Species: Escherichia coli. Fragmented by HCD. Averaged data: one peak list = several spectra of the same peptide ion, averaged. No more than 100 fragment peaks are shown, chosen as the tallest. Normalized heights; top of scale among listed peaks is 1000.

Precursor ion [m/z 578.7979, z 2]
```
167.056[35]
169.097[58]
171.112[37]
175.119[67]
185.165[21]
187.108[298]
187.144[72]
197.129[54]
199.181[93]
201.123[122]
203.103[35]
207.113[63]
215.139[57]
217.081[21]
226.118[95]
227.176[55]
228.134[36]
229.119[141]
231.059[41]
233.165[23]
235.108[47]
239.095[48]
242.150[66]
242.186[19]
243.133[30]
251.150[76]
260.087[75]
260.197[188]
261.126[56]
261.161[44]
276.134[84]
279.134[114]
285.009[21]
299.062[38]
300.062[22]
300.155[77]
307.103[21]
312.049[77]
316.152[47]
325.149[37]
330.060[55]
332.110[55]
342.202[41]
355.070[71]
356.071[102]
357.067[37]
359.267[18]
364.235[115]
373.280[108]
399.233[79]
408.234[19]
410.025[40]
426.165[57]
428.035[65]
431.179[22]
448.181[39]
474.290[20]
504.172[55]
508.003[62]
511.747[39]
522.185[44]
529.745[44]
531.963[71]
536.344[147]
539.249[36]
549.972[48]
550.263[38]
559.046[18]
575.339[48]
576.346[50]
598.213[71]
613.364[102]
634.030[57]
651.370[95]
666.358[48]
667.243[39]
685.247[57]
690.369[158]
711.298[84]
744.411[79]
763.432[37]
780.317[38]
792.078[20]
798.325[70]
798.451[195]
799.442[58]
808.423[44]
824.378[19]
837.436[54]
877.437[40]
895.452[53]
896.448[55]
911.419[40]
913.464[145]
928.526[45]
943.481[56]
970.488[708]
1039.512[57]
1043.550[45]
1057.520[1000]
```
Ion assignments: 260.197 [y2]; 373.280 [y3]; 536.344 [y4]; 651.370 [y5]; 913.464 [y7]; 970.488 [y8]; 1057.520 [y9]; 187.108 [b2]; 242.186 [y2-H2O]; 895.452 [y7-H2O]; 896.448 [y7-NH3]; 1039.512 [y9-H2O]; 169.097 [b2-H2O]; 226.118 [b3-H2O]; 199.181 [int. LL-CO]; 227.176 [int. LL]; 260.087 [int. SGD]; 426.165 [int. FDY]; 539.249 [int. FDYL]
Hits: {"VSGDFDYLLK": "very high"}
Molecular formula: C54H81N11O17; Matched intensity: 43%; Residues whose order the peaks leave open: D4-F5, L9-K10